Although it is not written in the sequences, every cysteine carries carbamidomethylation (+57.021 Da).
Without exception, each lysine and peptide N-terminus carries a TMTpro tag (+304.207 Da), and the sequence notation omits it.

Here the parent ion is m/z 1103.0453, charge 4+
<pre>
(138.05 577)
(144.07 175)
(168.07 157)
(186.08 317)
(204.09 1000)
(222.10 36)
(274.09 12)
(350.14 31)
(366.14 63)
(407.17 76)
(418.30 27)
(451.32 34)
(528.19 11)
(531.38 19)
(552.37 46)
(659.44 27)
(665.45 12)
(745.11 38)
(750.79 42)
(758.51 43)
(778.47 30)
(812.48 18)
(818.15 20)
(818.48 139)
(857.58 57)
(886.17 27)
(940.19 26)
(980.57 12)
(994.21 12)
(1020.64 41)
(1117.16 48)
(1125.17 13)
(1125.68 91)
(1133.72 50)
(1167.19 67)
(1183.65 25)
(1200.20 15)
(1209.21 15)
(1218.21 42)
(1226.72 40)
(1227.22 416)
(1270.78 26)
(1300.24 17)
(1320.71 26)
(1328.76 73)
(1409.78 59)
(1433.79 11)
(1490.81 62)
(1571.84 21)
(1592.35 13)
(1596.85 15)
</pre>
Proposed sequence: LLQVVYLHSNNITK, glycosylated (about 2159 Da of glycan, composition uncertain) (confidence 90%)
Measured neutral mass: 4408.152 Da
Labelled peaks:
451.32: y1 +K
552.37: y2 +T
665.45: y3 +I
980.57: y6 +SNN
418.30: b1 +L
531.38: b2 +L
659.44: b3 +Q
758.51: b4 +V
857.58: b5 +V
1020.64: b6 +Y
1133.72: b7 +L
1270.78: b8 +H
138.05: HexNAc fragment oxonium
144.07: HexNAc fragment oxonium
168.07: HexNAc-2H2O oxonium
186.08: HexNAc-H2O oxonium
204.09: HexNAc oxonium
366.14: HexHexNAc oxonium
528.19: Hex2HexNAc oxonium
750.79: Y0(3+)
818.48: Y1(3+)
886.17: Y2(3+)
940.19: Y3(3+)
994.21: Y4(3+)
1125.68: Y0(2+)
1227.22: Y1(2+)
1300.24: Y1+Fuc(2+)
1328.76: Y2(2+)
1409.78: Y3(2+)
1490.81: Y4(2+)
1571.84: Y5(2+)

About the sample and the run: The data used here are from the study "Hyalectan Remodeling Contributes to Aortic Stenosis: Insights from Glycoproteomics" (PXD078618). The sample was taken from Homo sapiens. Experimental condition: material: aortic valve leaflet; extract: guanidine HCl extract, glycopeptide enriched (HILIC-Z); multiplexed groups: control valve, noncalcified and calcified regions of diseased valve, pooled reference. The protease here was trypsin. Instrument and fragmentation method: Orbitrap Ascend, HCD.